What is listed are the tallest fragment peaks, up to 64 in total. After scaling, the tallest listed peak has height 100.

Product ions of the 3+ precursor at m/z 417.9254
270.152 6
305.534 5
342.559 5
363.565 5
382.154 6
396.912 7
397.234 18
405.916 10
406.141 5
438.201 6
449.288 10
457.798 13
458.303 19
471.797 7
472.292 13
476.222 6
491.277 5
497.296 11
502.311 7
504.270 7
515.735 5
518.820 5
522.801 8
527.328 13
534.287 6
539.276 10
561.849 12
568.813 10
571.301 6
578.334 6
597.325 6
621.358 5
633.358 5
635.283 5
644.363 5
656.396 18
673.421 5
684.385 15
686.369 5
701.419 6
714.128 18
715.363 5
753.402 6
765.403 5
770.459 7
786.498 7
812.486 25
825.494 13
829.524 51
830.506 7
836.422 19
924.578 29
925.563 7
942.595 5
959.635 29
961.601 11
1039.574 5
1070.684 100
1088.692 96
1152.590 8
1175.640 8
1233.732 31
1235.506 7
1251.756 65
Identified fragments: 701.42 (b5) | 829.52 (b6) | 942.60 (b7) | 471.80 (b7(2+)) | 1070.68 (b8) | 571.30 (b4-17) | 684.39 (b5-17) | 812.49 (b6-17) | 924.58 (b7-18) | 925.56 (b7-17) | 527.33 (b8-17(2+)) | 673.42 (a5) | 1251.76 (precursor)
Peptide matches:
1. RQRFLKLKY (95%)
Modifications: none
Mass error: -5.4 ppm
Cleavages seen: 4 of 8
Source protein: Abnormal spindle-like microcephaly-associated protein (ASPM, Q8IZT6)
Position in protein: 1364-1372
Residues whose order the peaks leave open: R1-L5

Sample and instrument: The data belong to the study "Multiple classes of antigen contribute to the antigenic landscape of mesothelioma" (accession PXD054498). The sample was obtained from Homo sapiens. Sample conditions: material: pleural effusion cells; clinical group: epithelioid malignant pleural mesothelioma; extract: HLA class I peptides (W6/32 immunoprecipitation). No protease was added before measurement. The peptides were measured on Bruker Daltonics timsTOF series.